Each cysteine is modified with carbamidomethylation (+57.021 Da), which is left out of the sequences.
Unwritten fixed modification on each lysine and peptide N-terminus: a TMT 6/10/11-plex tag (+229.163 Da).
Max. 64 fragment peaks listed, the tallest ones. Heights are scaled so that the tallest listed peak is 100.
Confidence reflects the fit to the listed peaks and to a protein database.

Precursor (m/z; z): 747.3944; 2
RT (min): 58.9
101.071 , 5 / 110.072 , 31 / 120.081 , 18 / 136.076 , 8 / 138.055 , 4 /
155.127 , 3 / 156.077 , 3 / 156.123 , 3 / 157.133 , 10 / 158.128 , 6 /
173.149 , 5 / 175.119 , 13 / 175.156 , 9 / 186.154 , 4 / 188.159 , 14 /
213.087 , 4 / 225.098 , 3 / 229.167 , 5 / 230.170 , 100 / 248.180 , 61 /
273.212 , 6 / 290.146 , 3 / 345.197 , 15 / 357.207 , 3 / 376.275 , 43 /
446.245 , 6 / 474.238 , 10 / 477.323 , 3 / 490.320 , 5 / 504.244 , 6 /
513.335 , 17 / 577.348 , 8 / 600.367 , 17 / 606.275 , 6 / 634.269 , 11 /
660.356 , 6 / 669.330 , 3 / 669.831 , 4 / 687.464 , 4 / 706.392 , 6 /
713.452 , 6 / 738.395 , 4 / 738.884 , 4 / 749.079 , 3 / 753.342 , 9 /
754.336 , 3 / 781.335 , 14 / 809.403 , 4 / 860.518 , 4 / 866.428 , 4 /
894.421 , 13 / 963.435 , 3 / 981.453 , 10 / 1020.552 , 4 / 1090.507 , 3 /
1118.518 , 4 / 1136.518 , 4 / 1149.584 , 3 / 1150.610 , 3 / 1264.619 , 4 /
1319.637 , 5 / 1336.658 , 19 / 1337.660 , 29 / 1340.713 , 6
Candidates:
#1 M(+15.99)QM(+15.99)ELSHK | 0.95
Modifications: oxidation on M1 and oxidation on M3 | Elemental formula: C57[13C]8H110N14[15N]2O19S2 | Calculated monoisotopic mass: 1492.7784 Da | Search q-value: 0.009 | Taxon: Bos taurus | Order taken from the database: M1-E4
Ions assigned:
y1 376.275
y2 513.335
y3 600.367
y4 713.452
b4 781.335
b5 894.421
b6 981.453
b7 1118.518
a4 753.342
a5 866.428
prec-H2O^2+ 738.395
prec-NH3^2+ 738.884
immonium Q 101.071
immonium H 110.072
tag ion 230.170

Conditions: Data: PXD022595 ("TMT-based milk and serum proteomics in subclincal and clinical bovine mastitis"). The material is from Bos taurus. Sample conditions: material: serum. Digested with trypsin. Data acquired on Q Exactive.